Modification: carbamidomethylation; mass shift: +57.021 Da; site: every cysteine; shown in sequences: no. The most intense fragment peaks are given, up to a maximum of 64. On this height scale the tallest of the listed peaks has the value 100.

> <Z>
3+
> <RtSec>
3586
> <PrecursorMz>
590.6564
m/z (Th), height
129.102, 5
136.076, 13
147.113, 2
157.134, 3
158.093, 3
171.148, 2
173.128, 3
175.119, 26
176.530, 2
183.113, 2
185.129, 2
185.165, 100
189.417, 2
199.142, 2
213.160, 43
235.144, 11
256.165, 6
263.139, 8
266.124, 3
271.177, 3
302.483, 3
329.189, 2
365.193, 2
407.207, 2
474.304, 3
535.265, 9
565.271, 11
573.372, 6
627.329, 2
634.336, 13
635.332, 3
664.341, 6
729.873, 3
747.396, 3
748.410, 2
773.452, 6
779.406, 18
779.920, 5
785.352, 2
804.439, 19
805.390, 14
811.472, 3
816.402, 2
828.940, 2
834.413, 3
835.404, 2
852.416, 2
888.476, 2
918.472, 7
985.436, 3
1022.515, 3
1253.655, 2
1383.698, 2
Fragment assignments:
m/z 175.119: y1
m/z 474.304: y4
m/z 573.372: y5
m/z 773.452: y7
m/z 888.476: y8
m/z 729.873: y13^2
m/z 779.406: y14^2
m/z 828.940: y15^2
m/z 213.160: b2
m/z 1383.698: b13
m/z 158.093: y1-NH3
m/z 271.177: y2-NH3
m/z 1253.655: y11-NH3
m/z 627.329: y11-NH3^2
m/z 185.165: a2
m/z 171.148: internal VV-CO
m/z 199.142: internal VV
m/z 256.165: internal VVG
Best match: LVVGMPERDAEVSVLR
Confidence: almost certain
Lower-ranked matches: none
Modifications: none
Calculated mass: 1768.9506 Da
Precursor error: -1.8 ppm
Matched intensity: 56%
Backbone bonds with an ion: 9 of 15
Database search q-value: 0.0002
Residues the ladder does not order: G4-R8, A10-E11, V14-L15

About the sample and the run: This sample is of Microbacterium sp. origin. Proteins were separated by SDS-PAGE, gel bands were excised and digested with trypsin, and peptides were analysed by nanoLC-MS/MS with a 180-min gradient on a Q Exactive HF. Conditions of this sample: strain: HG3. Protein digestion was performed with trypsin. MS/MS acquired on Q Exactive HF.